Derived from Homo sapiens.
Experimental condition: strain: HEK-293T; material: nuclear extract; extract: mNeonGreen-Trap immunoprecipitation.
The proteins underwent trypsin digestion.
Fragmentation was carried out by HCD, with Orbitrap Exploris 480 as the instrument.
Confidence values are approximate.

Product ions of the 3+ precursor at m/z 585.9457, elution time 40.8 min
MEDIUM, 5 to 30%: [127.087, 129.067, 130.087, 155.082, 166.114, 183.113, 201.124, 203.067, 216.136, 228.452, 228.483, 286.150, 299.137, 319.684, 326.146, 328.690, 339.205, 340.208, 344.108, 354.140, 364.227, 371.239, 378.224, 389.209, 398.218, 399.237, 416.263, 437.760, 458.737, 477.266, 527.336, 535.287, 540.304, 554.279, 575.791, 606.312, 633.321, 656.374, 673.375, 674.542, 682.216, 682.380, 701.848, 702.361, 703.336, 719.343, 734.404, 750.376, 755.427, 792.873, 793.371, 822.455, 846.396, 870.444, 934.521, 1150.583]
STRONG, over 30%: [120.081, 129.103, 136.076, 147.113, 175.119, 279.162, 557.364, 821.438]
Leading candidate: [+42.0106]-SSHHTTFPFDPERR (prob. 90%)
Formula: C77H110N24O24 | Calculated monoisotopic mass: 1754.8125 Da | Mass error: +1.6 ppm | Intensity explained: 22% | Protein match: ATP-dependent DNA helicase Q5 (RECQL5, O94762) | Residues: 2-15 | Organism: Homo sapiens | Precursor neutral mass: 1754.815 Da | Stretches of unproven order: S1-H3, T5-F7, P8-D10, P11-E12
What each peak is:
mz,ion
120.081,imm. F
166.114,y2(2+)
175.119,y1
279.162,y4(2+)
326.146,a3
354.140,b3
458.737,y7(2+)
633.321,y10(2+)
701.848,y11(2+)